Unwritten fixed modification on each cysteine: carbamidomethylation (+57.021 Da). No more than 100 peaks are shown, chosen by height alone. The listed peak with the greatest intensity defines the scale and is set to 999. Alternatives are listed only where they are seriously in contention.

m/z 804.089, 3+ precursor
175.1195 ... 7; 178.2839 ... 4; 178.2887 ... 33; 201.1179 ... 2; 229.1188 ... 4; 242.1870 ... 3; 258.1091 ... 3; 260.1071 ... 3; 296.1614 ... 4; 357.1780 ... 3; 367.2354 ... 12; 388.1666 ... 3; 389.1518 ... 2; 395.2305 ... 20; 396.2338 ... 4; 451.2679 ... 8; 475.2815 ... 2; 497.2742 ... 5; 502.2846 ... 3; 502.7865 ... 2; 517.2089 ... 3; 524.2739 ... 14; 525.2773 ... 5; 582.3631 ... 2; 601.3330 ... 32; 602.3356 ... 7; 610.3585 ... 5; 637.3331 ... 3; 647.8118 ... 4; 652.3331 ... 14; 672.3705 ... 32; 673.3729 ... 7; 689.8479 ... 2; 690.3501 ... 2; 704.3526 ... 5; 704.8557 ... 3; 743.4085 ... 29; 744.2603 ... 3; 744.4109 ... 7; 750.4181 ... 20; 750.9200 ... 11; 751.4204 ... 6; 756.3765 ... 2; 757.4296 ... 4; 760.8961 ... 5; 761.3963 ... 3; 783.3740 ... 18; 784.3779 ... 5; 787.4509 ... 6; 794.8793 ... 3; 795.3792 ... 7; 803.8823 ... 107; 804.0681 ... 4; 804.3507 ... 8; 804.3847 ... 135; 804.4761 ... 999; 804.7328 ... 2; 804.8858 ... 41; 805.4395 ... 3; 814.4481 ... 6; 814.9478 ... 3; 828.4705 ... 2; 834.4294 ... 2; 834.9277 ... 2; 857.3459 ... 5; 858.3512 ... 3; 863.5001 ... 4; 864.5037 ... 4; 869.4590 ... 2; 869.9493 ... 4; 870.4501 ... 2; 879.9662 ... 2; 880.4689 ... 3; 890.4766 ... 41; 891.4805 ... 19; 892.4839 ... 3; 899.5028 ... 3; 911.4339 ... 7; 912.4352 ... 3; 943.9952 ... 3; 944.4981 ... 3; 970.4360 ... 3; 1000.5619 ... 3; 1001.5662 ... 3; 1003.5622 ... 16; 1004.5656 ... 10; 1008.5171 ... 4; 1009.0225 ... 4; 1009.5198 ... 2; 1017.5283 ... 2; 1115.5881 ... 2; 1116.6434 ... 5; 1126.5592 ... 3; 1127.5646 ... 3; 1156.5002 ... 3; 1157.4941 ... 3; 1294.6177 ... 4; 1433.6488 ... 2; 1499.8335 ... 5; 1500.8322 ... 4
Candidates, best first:
1. (pyro)-QALVEQMQPGSAALIFAAPEVTR: near certain
Modified residues: cyclisation to pyroglutamate on the N-terminus; Elemental formula: C107H172N28O33S; Share of listed intensity explained: 23%; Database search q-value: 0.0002; Taxon: Escherichia coli; Order not shown by the fragments: Q1-L3, P9-A13, P19-T22
Peaks accounted for:
890.48: y8+
601.33: y5+
672.37: y6+
743.41: y7+
395.23: b4+
750.42: y15++
891.48: y8+ isotope
783.37: b7+
1003.56: y9+
524.27: b5+
652.33: b6+
367.24: a4+
750.92: y15++ isotope
1004.57: y9+ isotope
911.43: b8+
673.37: y6+ isotope
175.12: y1+
744.41: y7+ isotope
602.34: y5+ isotope
814.45: y16++
751.42: y15++ 2nd isotope
784.38: b7+ isotope
497.27: int(PGSAAL)
1116.64: y10+
1499.83: y15+
525.28: b5+ isotope
1008.52: y19++
1500.83: y15+ isotope
296.16: b3+
229.12: int(VE)
396.23: b4+ isotope
1009.02: y19++ isotope
1294.62: b13+
502.28: y9++
517.21: int(EQMQ)
814.95: y16++ isotope
892.48: y8+ 2nd isotope
357.18: int(VEQ)
258.11: int(EQ)
944.00: y18++
260.11: int(QM)
912.44: b8+ isotope
880.47: y17++ isotope
388.17: int(QMQ)
944.50: y18++ isotope
879.97: y17++
1009.52: y19++ 2nd isotope
502.79: y9++ isotope
389.15: int(EQM)

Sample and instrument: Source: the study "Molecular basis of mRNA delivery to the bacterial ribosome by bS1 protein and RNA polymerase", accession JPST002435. Organism of origin: Escherichia coli. Experimental condition: fraction: peptide SEC fraction 6. Protease: trypsin. Instrument: Orbitrap Fusion Lumos, HCD.